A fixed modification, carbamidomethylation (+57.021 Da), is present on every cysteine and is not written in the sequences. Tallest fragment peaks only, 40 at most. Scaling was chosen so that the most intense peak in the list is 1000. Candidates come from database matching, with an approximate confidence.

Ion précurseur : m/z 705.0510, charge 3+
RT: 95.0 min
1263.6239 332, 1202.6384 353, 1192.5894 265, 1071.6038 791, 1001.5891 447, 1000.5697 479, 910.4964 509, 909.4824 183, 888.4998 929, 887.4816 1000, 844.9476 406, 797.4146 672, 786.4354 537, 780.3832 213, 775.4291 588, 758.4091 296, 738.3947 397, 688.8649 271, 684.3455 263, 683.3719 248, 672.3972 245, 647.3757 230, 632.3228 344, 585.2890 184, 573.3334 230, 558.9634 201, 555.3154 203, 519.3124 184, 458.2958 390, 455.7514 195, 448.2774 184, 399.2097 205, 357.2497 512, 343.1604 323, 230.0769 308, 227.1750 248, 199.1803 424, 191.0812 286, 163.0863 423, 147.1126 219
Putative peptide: ILQEAQNLMALTNVDTPLK picked at isotope +1, 90%
Modified residues: none
Calculated monoisotopic mass: 2111.1296 Da
Intensity explained: 48%
Source protein: Cell division cycle 5-like protein (CDC5L, Q99459)
Position in protein: 362-380
Observed mass: 2112.131 Da (M+1 peak)
Stretches of unproven order: Q3-A5, V14-D15, P17-L18
Explained peaks:
147.1126  y1
357.2497  y3
458.2958  y4
672.3972  y6
786.4354  y7
887.4816  y8
1000.5697  y9
1071.6038  y10
1202.6384  y11
227.1750  b2
555.3154  b5
683.3719  b6
797.4146  b7
910.4964  b8
780.3832  b7-NH3
199.1803  a2

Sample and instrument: organism=Homo sapiens. Sample conditions: strain: NB4; material: cells; medium: RPMI-1640; method: label-free nanoLC-MS/MS, Q Exactive, Top10 HCD. Enzymatic digestion was performed using trypsin. Ion dissociation was performed by HCD.